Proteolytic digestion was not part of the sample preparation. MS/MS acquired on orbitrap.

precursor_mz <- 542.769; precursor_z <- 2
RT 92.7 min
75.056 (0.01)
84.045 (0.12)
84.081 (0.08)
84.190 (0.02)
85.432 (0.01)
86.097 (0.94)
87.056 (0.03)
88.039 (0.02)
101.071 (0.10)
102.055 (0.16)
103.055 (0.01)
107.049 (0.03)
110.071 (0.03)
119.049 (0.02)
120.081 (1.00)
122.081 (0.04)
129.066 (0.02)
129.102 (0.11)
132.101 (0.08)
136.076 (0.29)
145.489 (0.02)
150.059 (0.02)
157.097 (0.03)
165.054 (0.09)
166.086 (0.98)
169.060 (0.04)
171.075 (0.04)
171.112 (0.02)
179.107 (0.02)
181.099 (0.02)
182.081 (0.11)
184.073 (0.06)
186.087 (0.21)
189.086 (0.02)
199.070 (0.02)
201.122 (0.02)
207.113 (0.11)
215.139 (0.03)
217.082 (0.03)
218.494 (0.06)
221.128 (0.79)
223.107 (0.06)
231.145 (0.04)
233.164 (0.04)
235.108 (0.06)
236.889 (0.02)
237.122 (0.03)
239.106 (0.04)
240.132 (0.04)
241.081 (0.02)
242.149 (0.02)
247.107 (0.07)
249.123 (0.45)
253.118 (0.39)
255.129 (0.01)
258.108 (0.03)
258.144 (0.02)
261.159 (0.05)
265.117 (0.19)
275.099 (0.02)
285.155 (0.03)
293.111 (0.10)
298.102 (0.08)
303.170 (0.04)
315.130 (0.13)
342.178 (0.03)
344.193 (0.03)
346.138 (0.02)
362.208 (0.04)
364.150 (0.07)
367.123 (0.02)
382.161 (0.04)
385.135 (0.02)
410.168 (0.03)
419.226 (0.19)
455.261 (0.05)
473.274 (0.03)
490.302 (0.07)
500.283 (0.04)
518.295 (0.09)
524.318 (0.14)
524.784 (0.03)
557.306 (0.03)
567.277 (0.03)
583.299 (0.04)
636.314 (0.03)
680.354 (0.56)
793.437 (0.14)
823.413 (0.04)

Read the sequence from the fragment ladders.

Converting the precursor at m/z 542.769 (2+) to neutral mass gives 1083.523 Da.

y ladder from the C-terminus, baseline water + proton = 19.018:
y1 166.086: +147.068 = F
y2 253.118: +87.032 = S
y3 382.161: +129.043 = E
Step from the final y ion to the whole peptide (MH+): 702.37 = a stretch that the mass alone does not identify

b ladder, starting at 1.007 for a proton, read from the N-terminus:
b2 249.123: +248.116 = a gap consistent with F + T
b3 362.208: +113.085 = L/I
b4 419.226: +57.018 = G
b5 518.295: +99.069 = V

The complement of y 382.161 lies 185.08 from b 518.295: a gap consistent with A + N, or G + Q

That gives [248.116 Da]LGV[185.08 Da]ESF; these steps do not settle the rest. Read L as L or I.

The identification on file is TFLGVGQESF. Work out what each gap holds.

The gap of 248.116 is TF, calculated 248.116.
The gap of 185.08 is GQ, calculated 185.080.
The whole peptide comes to 1083.524 Da, against 1083.523 measured.

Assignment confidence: very strong
Annotation: y1 = 166.09, y2 = 253.12, y3 = 382.16, b2 = 249.12, b3 = 362.21, b4 = 419.23, b5 = 518.30, y2-H2O = 235.11, y3-H2O = 364.15, b3-H2O = 344.19, b5-H2O = 500.28, b6-H2O = 557.31, a2 = 221.13, a5 = 490.30, int(GV-CO) = 129.10, int(GV) = 157.10, int(LG) = 171.11, int(GQ) = 186.09, int(ES-CO) = 189.09, int(ES-H2O) = 199.07, int(ES) = 217.08, int(FL-CO) = 233.16, int(QE) = 258.11, int(FL) = 261.16, int(VGQ) = 285.16, int(GQE) = 315.13, int(GVGQ) = 342.18, immonium E-H2O = 84.05, immonium L/I = 86.10, immonium Q = 101.07, immonium E = 102.06, immonium F = 120.08